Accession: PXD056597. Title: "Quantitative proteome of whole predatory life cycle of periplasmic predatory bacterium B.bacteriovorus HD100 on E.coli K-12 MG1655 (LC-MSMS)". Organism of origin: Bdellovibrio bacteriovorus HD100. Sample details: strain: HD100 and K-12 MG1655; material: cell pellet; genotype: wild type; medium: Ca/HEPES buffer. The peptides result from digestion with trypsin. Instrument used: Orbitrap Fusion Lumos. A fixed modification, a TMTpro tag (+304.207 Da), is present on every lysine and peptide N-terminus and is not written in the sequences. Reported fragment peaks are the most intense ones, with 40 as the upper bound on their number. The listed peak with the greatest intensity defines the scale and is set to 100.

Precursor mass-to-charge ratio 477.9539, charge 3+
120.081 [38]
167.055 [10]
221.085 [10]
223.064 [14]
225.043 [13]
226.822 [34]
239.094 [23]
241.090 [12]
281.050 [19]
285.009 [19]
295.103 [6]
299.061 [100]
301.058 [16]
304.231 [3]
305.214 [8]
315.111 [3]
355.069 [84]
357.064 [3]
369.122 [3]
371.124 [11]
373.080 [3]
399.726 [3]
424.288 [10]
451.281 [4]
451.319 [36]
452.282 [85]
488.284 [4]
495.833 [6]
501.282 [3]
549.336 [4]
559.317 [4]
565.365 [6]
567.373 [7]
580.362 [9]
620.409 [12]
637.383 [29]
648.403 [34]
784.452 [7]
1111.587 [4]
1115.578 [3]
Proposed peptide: FPVFGEK
Estimated confidence: near certain
Next best: none in contention
Molecular formula: C57[13C]14H108N10[15N]4O16 | Calculated mass: 1430.8419 Da | Precursor mass error: -1.4 ppm | Matched intensity: 39% | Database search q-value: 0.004 | From protein: Uncharacterized protein (Bd1948, Q6MLQ9) | Residues: 366-372 | Precursor neutral mass: 1430.840 Da | Residues whose order the peaks leave open: none
Ion assignments: 451.319 is y1, 580.362 is y2, 637.383 is y3, 784.452 is y4, 452.282 is b1, 549.336 is b2, 648.403 is b3, 424.288 is a1, 620.409 is a3, 120.081 is imm(F), 305.214 is whole tag